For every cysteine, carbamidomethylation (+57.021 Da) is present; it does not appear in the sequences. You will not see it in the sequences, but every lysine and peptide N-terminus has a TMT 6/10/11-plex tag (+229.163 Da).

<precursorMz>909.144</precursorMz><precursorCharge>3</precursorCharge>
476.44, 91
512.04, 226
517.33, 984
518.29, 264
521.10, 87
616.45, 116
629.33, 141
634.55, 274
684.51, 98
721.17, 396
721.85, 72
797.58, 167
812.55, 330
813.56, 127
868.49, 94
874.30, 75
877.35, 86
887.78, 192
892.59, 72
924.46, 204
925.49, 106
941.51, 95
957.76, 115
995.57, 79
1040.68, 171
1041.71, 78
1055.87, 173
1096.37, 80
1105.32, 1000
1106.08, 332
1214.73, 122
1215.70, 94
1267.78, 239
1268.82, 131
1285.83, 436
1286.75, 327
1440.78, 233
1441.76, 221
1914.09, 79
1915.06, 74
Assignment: VVNAAIATASSAPGESEEPVVPSASR (prob. 90%)
Molecular formula: C113[13C]4H194N31[15N]O42
Calculated monoisotopic mass: 2724.4133 Da
Intensity explained: 75%
Bond coverage: 10 of 25
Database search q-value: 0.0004
Protein match: Spectrin beta chain (Sptbn2, Q68FG2)
Position in protein: 2322-2347
Organism: Mus musculus
Neutral mass: 2724.410 Da
Labelled peaks:
476.44, 91 "?"
512.04, 226 "?"
517.33, 984 "y5"
518.29, 264 "y5+i"
521.10, 87 "b9²⁺"
616.45, 116 "y6"
629.33, 141 "?"
634.55, 274 "?"
684.51, 98 "b5"
721.17, 396 "y14²⁺"
721.85, 72 "?"
797.58, 167 "b6"
812.55, 330 "y8"
813.56, 127 "y8+i"
868.49, 94 "b7"
874.30, 75 "?"
877.35, 86 "?"
887.78, 192 "?"
892.59, 72 "?"
924.46, 204 "y9-NH3"
925.49, 106 "y9-NH3+i"
941.51, 95 "y9"
957.76, 115 "b18²⁺"
995.57, 79 "?"
1040.68, 171 "b9"
1041.71, 78 "b9+i"
1055.87, 173 "b20²⁺"
1096.37, 80 "b21-H2O²⁺"
1105.32, 1000 "b21²⁺"
1106.08, 332 "?"
1214.73, 122 "b11"
1215.70, 94 "b11+i"
1267.78, 239 "b12-H2O"
1268.82, 131 "?"
1285.83, 436 "b12"
1286.75, 327 "?"
1440.78, 233 "y14"
1441.76, 221 "y14+i"
1914.09, 79 "b18"
1915.06, 74 "b18+i"

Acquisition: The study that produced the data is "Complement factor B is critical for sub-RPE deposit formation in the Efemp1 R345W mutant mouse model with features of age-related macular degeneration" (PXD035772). The sample was prepared from Mus musculus. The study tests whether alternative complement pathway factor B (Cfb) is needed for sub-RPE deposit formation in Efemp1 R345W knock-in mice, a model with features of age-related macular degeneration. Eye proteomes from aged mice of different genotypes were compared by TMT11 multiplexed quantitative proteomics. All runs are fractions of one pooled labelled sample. The proteins underwent trypsin digestion. Acquired on Orbitrap Fusion Lumos with CID. MS2 resolution: low (0.5 m/z tolerance).